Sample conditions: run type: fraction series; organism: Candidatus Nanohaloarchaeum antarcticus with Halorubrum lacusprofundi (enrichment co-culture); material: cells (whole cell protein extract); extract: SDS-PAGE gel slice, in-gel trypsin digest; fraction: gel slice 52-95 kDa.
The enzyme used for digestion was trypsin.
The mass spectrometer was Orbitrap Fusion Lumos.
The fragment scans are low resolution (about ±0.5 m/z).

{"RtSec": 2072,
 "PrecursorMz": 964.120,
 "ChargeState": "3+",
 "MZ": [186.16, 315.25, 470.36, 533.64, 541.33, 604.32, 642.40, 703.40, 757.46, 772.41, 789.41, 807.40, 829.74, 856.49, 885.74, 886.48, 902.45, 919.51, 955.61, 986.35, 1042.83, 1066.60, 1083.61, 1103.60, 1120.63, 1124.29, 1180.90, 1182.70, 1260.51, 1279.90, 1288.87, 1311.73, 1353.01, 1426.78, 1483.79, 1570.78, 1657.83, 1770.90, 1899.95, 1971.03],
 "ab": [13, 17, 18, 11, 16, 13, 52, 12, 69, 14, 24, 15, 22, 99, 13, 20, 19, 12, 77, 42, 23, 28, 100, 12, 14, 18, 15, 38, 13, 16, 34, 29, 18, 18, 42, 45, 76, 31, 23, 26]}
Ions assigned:
| m/z | ion |
|---|---|
| 470.36 | y4 |
| 541.33 | y5 +A |
| 642.40 | y6 +T |
| 757.46 | y7 +D |
| 856.49 | y8 +V |
| 955.61 | y9 +V |
| 1083.61 | y10 +Q |
| 1182.70 | y11 +V |
| 1311.73 | y12 +E |
| 1426.78 | y13 +D |
| 1483.79 | y14 +G |
| 1570.78 | y15 +S |
| 1657.83 | y16 +S |
| 829.74 | y16++ |
| 1770.90 | y17 +L |
| 885.74 | y17++ |
| 1899.95 | y18 +E |
| 1971.03 | y19 +A |
| 986.35 | y19++ |
| 1042.83 | y20++ +L |
| 1124.29 | y21++ +Y |
| 1180.90 | y22++ +N |
| 1260.51 | y24++ +GT |
| 1288.87 | y25++ +G |
| 1353.01 | y26++ +E |
| 186.16 | b2 +NA |
| 315.25 | b3 +E |
| 807.40 | b8 |
| 1120.63 | b11 +LAE |
| 1066.60 | y10-NH3 |
| 1279.90 | y25-H2O++ |
| 789.41 | b8-H2O |
| 902.45 | b9-H2O |
| 1103.60 | b11-NH3 |
Top hit: NAEGGTNYLAELSSGDEVQVVDTAGHTR (confidence 0.99)
Theoretical neutral mass: 2889.3377 Da; Order not shown by the fragments: N1-A2, G5-T6, G25-R28